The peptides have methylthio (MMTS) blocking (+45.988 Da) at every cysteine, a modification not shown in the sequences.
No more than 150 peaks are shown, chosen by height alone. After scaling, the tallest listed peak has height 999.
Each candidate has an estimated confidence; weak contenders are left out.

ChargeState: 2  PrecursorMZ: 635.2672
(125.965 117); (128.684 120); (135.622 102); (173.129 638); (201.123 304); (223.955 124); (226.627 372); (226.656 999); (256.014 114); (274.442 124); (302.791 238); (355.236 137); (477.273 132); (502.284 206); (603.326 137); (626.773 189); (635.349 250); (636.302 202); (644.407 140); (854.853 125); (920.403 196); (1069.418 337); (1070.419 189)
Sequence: SLCSDDTPMVR
Confidence: probable, 90%
PTMs: only the fixed ones
Calculated monoisotopic mass: 1268.5199 Da
Mass error: -0.1 ppm
Bonds covered: 4 of 10
From protein: Serine/threonine-protein phosphatase 2A 65 kDa regulatory subunit A beta isoform (PPP2R1B, P30154)
Residues: 184-194
Organism: Homo sapiens
Order not shown by the fragments: S1-L2, S4-D6, P8-R11
Peak identities: a2 173.129; y9 1069.418; b2 201.123; y4 502.284; y8 920.403; y9 isotope 1070.419; y5 603.326

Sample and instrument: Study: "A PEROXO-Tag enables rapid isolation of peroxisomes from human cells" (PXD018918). Species sampled: Homo sapiens. The sample: strain: HEK293T; material: whole-cell lysate; extract: none (whole-cell digest); pool: Control-PEROXO and HA-PEROXO cells combined, high pH fractionated. Enzyme used for proteolysis: trypsin. Which instrument? Q Exactive HF-X.